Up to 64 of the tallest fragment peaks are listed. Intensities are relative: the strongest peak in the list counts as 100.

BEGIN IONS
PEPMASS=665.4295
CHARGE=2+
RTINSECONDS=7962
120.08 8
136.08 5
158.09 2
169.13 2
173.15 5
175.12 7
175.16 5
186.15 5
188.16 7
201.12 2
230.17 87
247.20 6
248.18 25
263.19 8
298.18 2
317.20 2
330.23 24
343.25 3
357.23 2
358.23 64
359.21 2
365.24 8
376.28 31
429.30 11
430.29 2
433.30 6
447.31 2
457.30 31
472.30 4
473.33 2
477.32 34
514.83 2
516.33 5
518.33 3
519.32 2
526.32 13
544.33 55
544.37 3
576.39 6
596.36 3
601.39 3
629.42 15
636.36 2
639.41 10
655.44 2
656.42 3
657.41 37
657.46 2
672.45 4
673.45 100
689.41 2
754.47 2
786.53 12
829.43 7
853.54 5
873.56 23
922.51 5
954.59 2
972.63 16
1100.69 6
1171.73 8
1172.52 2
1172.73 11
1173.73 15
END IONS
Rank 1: (+229.16)-QVSLPVTK(+229.16), high
Modifications: a TMT 6/10/11-plex tag on the N-terminus and a TMT 6/10/11-plex tag on K8
Intensity explained: 75%
Bonds covered: 7 of 7
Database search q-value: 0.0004
Source protein: Disabled homolog 2 (DAB2, P98082)
Measured neutral mass: 1328.844 Da
Order not fixed by the main ion series: none
Identified fragments:
y4	673.45
cleaved tag	230.17
b1	358.23
b3	544.33
b4	657.41
y2	477.32
y1	376.28
b2	457.30
a1	330.23
y6	873.56
y7	972.63
a4	629.42
b3-H2O	526.32
y5	786.53
a2	429.30
b4-H2O	639.41
y3	576.39
a3	516.33
b6	853.54
int(SLP)	298.18
y4-H2O	655.44
b7	954.59
b5	754.47
int(SL)	201.12

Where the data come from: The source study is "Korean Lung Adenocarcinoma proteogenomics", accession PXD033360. Biological source: Homo sapiens. The sample was digested using trypsin. Fragmentation: HCD; instrument: Q Exactive.